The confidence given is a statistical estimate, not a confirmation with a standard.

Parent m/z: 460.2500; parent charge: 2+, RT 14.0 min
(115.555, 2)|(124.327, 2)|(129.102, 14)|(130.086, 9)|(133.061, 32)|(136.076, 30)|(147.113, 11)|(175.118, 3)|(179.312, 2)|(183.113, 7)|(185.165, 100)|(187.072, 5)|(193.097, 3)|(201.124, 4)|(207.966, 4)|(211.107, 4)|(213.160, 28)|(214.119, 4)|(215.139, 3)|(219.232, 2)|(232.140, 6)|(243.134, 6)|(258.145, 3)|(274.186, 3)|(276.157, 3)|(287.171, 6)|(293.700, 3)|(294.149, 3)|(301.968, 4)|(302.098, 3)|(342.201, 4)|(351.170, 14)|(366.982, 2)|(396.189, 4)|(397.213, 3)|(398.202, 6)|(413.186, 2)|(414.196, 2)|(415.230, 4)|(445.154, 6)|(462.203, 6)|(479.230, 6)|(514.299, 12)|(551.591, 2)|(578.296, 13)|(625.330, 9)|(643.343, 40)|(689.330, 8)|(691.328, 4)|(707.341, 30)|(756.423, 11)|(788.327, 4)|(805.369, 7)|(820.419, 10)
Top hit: VLEVQGM(ox)K
Probability: 0.99
Chemical formula: C39H70N10O13S; Theoretical neutral mass: 918.4845 Da; Share of listed intensity explained: 66%; Backbone bonds with an ion: 7 of 7; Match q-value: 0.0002; Precursor neutral mass: 918.485 Da; Order taken from the database: none
Peak annotations:
(115.555, 2) unassigned|(124.327, 2) unassigned|(129.102, 14) y1-H2O|(130.086, 9) y1-NH3|(133.061, 32) unassigned|(136.076, 30) unassigned|(147.113, 11) y1|(175.118, 3) unassigned|(179.312, 2) unassigned|(183.113, 7) unassigned|(185.165, 100) a2|(187.072, 5) unassigned|(193.097, 3) unassigned|(201.124, 4) unassigned|(207.966, 4) unassigned|(211.107, 4) unassigned|(213.160, 28) b2|(214.119, 4) unassigned|(215.139, 3) LE-CO internal|(219.232, 2) unassigned|(232.140, 6) unassigned|(243.134, 6) LE internal|(258.145, 3) unassigned|(274.186, 3) unassigned|(276.157, 3) unassigned|(287.171, 6) y3-CH4SO|(293.700, 3) unassigned|(294.149, 3) y2|(301.968, 4) unassigned|(302.098, 3) unassigned|(342.201, 4) b3|(351.170, 14) y3|(366.982, 2) unassigned|(396.189, 4) unassigned|(397.213, 3) unassigned|(398.202, 6) unassigned|(413.186, 2) unassigned|(414.196, 2) EVQG internal|(415.230, 4) y4-CH4SO|(445.154, 6) unassigned|(462.203, 6) y4-NH3|(479.230, 6) y4|(514.299, 12) y5-CH4SO|(551.591, 2) unassigned|(578.296, 13) y5|(625.330, 9) unassigned|(643.343, 40) y6-CH4SO|(689.330, 8) y6-H2O|(691.328, 4) unassigned|(707.341, 30) y6|(756.423, 11) y7-CH4SO|(788.327, 4) unassigned|(805.369, 7) unassigned|(820.419, 10) y7

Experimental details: The digesting enzyme was trypsin. Instrument and fragmentation method: Q Exactive, HCD.